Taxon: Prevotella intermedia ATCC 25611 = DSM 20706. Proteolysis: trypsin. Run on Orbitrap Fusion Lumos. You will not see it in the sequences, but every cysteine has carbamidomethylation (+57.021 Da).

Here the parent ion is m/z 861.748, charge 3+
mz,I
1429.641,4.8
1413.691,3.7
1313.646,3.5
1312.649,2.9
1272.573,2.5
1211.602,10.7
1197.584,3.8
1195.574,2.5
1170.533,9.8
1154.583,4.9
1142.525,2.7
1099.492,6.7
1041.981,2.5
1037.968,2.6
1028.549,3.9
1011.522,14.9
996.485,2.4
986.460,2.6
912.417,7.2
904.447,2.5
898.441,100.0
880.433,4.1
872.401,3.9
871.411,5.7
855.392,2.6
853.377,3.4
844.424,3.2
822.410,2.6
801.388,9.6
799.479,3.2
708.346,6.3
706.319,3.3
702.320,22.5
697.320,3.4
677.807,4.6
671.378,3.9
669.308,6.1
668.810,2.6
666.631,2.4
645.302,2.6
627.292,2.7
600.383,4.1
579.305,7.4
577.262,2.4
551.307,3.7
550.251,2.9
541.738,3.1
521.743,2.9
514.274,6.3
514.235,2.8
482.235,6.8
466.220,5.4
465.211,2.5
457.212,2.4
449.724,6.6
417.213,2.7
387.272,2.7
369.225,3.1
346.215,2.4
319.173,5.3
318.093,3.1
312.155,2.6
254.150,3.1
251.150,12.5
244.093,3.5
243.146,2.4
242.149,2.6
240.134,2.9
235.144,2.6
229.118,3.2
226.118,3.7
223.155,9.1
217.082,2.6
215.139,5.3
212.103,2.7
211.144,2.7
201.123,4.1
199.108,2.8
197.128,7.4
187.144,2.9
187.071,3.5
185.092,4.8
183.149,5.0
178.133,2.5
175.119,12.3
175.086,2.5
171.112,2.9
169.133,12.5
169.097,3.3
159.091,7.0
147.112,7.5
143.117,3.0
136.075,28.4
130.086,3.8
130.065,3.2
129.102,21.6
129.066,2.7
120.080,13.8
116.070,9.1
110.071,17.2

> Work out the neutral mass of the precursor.
2582.222 Da, from (m/z − 1.00728) × 3.

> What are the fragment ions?
- y1 +R, 175.119
- y3 +GS, 319.173
- y4 +Y, 482.235
- y5 +Y, 645.302
- y6 +G, 702.320
- y7 +V, 801.388
- y8 +P, 898.441
- y8++, 449.724
- y9 +L, 1011.522
- y10 +E(me), 1154.583
- y11 +G, 1211.602
- y12 +T, 1312.649
- y13 +T, 1413.691
- b4, 466.220
- b5 +I, 579.305
- b6 +E, 708.346
- b7 +Y, 871.411
- b9++ +NG, 521.743
- b10 +G, 1099.492
- b10++, 550.251
- b11 +A, 1170.533
- b14 +TTG, 1429.641
- y4-NH3, 465.211
- y5-H2O, 627.292
- y8-H2O, 880.433
- b10-NH3++, 541.738
- b11-NH3++, 577.262
- b13-H2O++, 677.807
- b14-H2O++, 706.319
- a5, 551.307
- int(GA), 129.066
- int(PV-CO), 169.133
- int(LP-CO), 183.149
- int(PV), 197.128
- int(LP), 211.144
- int(HI-CO), 223.155
- int(HI), 251.150
- int(PVG), 254.150
- int(PVGY), 417.213
- immonium H, 110.071
- immonium Y, 136.075
- immonium W, 159.091
- y12 M+1, 1313.646

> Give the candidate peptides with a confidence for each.
WAAHIEYNGGATTGE(me)LPVGYYGSR, fairly high

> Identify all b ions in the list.
b4, b5, b6, b7, b9, b10, b11 and b14.

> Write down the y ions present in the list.
y1, y3, y4, y5, y6, y7, y8, y9, y10, y11, y12 and y13.